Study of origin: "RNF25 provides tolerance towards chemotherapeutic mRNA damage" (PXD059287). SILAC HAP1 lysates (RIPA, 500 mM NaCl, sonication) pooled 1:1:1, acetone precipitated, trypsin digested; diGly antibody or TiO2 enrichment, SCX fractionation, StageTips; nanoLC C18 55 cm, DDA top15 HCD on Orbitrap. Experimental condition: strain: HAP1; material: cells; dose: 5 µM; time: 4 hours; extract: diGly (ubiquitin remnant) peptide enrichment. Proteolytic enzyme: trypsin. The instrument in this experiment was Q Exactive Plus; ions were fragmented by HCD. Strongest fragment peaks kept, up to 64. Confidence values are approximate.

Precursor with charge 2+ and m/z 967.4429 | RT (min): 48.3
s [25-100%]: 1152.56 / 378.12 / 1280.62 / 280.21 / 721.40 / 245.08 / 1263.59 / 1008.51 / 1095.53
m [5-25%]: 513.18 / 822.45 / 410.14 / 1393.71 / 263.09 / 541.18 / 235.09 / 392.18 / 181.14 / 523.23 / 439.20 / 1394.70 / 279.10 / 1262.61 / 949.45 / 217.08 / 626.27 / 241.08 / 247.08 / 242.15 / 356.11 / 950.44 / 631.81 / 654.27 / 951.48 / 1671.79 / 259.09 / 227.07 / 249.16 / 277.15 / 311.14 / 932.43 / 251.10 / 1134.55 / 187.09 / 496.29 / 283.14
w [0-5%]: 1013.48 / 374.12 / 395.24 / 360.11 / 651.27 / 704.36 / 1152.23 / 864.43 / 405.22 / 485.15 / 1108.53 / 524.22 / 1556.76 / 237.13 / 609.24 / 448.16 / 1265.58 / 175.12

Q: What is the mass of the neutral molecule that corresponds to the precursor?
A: Taking the proton mass 1.00728 off the m/z and then multiplying by 2 gives 1932.871 Da.

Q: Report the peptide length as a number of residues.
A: Peptide length = 17 residues.

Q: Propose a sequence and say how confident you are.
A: MMDYLQGSGETPQTDVR(+6.02)
Assignment confidence: almost certain

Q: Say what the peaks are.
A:
ion	m/z
y(1)	181.14
y(2)	280.21
y(3)	395.24
y(4)	496.29
y(6)	721.40
y(7)	822.45
y(8)	951.48
y(9)	1008.51
y(10)	1095.53
y(11)	1152.56
y(12)	1280.62
y(13)	1393.71
y(14)	1556.76
y(15)	1671.79
b(2)	263.09
b(3)	378.12
b(4)	541.18
b(5)	654.27
y(6)-NH3	704.36
y(11)-H2O	1134.55
y(12)-H2O	1262.61
y(12)-NH3	1263.59
y(12)-H2O++	631.81
b(2)-H2O	245.08
b(3)-H2O	360.11
a(2)	235.09
a(4)	513.18
a(5)	626.27
internal TD	217.08
internal LQ	242.15
internal MD	247.08
internal YL-CO	249.16
internal DY-CO	251.10
internal YL	277.15
internal DY	279.10
internal DYL	392.18
internal YLQ	405.22
internal MDY	410.14
internal MDYL	523.23

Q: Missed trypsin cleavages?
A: None present.

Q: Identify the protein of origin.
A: Neutral alpha-glucosidase AB (GANAB, Q14697), residues 338 to 354.

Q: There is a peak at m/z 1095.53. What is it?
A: m/z 1095.53 is labelled y(10), which refers to the last 10 residues (SGETPQTDVR), charge 1+.